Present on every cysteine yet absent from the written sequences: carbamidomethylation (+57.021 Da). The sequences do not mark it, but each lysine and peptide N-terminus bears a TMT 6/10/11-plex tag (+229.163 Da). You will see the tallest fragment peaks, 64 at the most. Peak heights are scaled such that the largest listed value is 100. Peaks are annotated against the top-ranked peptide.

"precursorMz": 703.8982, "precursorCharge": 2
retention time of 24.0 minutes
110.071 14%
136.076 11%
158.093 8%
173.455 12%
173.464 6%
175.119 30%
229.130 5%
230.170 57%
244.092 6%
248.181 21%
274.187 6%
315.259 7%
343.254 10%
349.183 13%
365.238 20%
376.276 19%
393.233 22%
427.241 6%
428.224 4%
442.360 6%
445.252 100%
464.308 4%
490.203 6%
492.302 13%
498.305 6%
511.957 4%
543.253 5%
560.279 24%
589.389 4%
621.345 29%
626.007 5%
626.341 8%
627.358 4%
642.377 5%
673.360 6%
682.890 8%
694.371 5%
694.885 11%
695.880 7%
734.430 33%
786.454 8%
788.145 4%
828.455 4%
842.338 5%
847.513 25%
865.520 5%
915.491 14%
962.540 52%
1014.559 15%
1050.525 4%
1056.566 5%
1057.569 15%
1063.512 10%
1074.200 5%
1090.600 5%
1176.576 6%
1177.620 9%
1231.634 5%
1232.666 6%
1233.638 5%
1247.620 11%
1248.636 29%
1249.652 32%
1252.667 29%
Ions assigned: 175.119 (y1+), 445.252 (y4+), 560.279 (y5+), 673.360 (y6+), 786.454 (y7+), 915.491 (y8+), 1014.559 (y9+), 393.233 (b1+), 492.302 (b2+), 621.345 (b3+), 734.430 (b4+), 847.513 (b5+), 962.540 (b6+), 1090.600 (b7+), 1232.666 (b9+), 158.093 (y1-NH3+), 229.130 (y2-NH3+), 427.241 (y4-H2O+), 428.224 (y4-NH3+), 543.253 (y5-NH3+), 365.238 (a1+), 464.308 (a2+), 694.885 (parent-H2O++), 244.092 (int. N(+0.98)Q), 136.076 (Y immonium), 230.170 (tag ion)
Proposed peptide: YVELIN(+0.98)QAAR [0.99]
Formula: C60[13C]4H104N15[15N]O19; Error: +3.6 ppm; Bond coverage: 8 of 9; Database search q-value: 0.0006; Source protein: Angiotensin-converting enzyme (ACE, P12821); Order not shown by the fragments: none

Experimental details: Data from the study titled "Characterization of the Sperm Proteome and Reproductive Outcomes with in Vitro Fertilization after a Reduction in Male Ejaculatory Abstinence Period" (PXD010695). Organism of origin: Homo sapiens. The enzyme used for digestion was trypsin. The fragmentation method was HCD, and the measurements were made on Orbitrap Fusion.